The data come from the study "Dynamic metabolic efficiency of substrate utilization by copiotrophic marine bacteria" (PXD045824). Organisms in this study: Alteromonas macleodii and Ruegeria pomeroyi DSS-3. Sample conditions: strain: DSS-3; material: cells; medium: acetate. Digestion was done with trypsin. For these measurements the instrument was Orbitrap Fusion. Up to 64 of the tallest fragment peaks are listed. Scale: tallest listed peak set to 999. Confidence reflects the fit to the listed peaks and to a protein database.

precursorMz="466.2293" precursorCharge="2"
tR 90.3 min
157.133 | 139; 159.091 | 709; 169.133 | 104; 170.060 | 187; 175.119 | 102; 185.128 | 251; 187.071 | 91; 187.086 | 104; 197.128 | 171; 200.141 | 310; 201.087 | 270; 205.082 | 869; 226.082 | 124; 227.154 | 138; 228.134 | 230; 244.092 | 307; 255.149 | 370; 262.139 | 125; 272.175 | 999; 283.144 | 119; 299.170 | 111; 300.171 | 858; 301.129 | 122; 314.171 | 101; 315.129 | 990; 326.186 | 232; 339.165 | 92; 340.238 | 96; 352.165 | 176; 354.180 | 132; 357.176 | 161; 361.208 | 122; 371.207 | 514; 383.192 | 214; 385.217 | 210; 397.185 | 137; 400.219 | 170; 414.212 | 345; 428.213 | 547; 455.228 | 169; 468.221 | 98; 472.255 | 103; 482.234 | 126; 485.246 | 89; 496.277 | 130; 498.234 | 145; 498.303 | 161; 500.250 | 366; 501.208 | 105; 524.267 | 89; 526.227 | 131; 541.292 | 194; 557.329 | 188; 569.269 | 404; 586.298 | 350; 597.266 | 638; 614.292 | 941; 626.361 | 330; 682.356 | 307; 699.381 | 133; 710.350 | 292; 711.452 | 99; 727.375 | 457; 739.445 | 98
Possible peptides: {"WLAENLAD": 0.99}
Mass error: -0.7 ppm; Intensity explained: 55%; Backbone bonds with an ion: 5 of 7; Order taken from the database: W1-L2, A7-D8
Peaks accounted for: 159.09: Imm-W, 187.07: y2-H2O, 205.08: y2, 272.18: a2, 299.17: int. NLA, 300.17: b2, 314.17: int. LAE, 315.13: int. AEN, 339.17: int. ENL-H2O, 357.18: int. ENL, 371.21: b3, 428.21: int. LAEN, 472.26: a4, 482.23: b4-H2O, 500.25: b4, 586.30: a5, 597.27: b5-NH3, 614.29: b5, 699.38: a6, 710.35: b6-NH3, 727.38: b6